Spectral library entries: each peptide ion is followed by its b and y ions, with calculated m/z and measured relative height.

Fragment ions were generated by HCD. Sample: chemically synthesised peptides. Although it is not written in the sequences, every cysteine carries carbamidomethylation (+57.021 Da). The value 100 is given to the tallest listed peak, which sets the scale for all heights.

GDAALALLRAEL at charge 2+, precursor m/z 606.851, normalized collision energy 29
mz[132.102]=6.0 (y1)
mz[173.056]=5.0 (b2)
mz[244.093]=52.0 (b3)
mz[261.145]=2.0 (y2)
mz[315.130]=50.0 (b4)
mz[332.182]=2.0 (y3)
mz[428.214]=22.0 (b5)
mz[441.264]=2.0 (b9++)
mz[449.790]=2.0 (y8++)
mz[488.283]=26.0 (y4)
mz[499.251]=17.0 (b6)
mz[541.304]=2.0 (b11++)
mz[601.367]=43.0 (y5)
mz[612.335]=9.0 (b7)
mz[714.451]=54.0 (y6)
mz[725.419]=2.0 (b8)
mz[785.488]=100.0 (y7)
mz[881.520]=9.0 (b9)
mz[898.572]=42.0 (y8)
mz[952.557]=6.0 (b10)
mz[969.609]=9.0 (y9)
mz[1040.646]=2.0 (y10)
mz[1081.600]=6.0 (b11)

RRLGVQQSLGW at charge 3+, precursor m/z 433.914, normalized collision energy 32
mz[205.097]=46.0 (y1)
mz[262.119]=43.0 (y2)
mz[291.695]=4.0 (b5++)
mz[313.210]=1.0 (b2)
mz[355.725]=19.0 (b6++)
mz[419.754]=40.0 (b7++)
mz[463.270]=100.0 (b8++)
mz[519.812]=30.0 (b9++)
mz[548.323]=61.0 (b10++)
mz[582.383]=2.0 (b5)
mz[710.442]=2.0 (b6)
mz[838.501]=3.0 (b7)
mz[925.533]=3.0 (b8)

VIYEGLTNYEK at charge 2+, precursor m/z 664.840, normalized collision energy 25
mz[147.113]=3.0 (y1)
mz[213.160]=53.0 (b2)
mz[276.155]=2.0 (y2)
mz[376.223]=11.0 (b3)
mz[439.219]=3.0 (y3)
mz[505.266]=5.0 (b4)
mz[553.262]=6.0 (y4)
mz[558.764]=32.0 (y9++)
mz[562.287]=3.0 (b5)
mz[615.306]=3.0 (y10++)
mz[654.309]=15.0 (y5)
mz[675.371]=2.0 (b6)
mz[767.393]=7.0 (y6)
mz[824.415]=52.0 (y7)
mz[953.457]=29.0 (y8)
mz[1116.521]=100.0 (y9)
mz[1229.605]=4.0 (y10)

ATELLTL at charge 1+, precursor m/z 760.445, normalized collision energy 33
mz[173.092]=26.0 (b2)
mz[233.150]=20.0 (y2)
mz[302.135]=100.0 (b3)
mz[346.234]=3.0 (y3)
mz[415.219]=78.0 (b4)
mz[528.303]=11.0 (b5)
mz[629.350]=7.0 (b6)